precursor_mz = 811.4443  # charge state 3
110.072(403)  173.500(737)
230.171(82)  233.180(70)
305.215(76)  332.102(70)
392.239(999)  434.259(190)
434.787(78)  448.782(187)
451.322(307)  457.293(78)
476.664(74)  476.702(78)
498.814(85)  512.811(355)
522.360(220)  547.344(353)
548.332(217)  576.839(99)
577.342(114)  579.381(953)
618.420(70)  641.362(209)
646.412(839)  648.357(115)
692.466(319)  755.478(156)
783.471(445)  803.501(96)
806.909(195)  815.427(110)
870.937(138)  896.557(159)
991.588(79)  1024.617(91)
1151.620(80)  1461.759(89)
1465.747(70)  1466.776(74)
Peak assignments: 451.322: y1 +K(tmtpro) | 522.360: y2 +A | 579.381: y3 +G | 692.466: y4 +I | 991.588: y7 +GNQ | 1151.620: y8 +C(cam) | 434.259: b1 +(tmtpro)-E | 547.344: b2 +I | 646.412: b3 +V | 783.471: b4 +H | 392.239: b4(2+) | 896.557: b5 +I | 448.782: b5(2+) | 1024.617: b6 +Q | 512.811: b6(2+) | 548.332: b7(2+) +A | 576.839: b8(2+) +G | 641.362: b9(2+) +Q(deam) | 806.909: b12(2+) +C(cam)GN | 870.937: b13(2+) +Q | 803.501: y5-17 | 618.420: a3 | 755.478: a4 | 332.102: internal C(cam)GN | 110.072: imm(H) | 305.215: tag ion | 577.342: b8(2+) 13C
Putative peptide: (tmtpro)-EIVHIQAGQ(deam)C(cam)GNQIGAK(tmtpro) (0.50); else (tmtpro)-EIVHLQAGQ(deam)C(cam)GNQIGAK(tmtpro) (0.50)
Mass alone cannot separate the I and L versions.

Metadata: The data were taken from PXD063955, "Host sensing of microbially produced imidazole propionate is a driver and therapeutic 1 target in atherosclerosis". The sample was sourced from Mus musculus. The digesting enzyme was trypsin. Acquired on Orbitrap Fusion with HCD.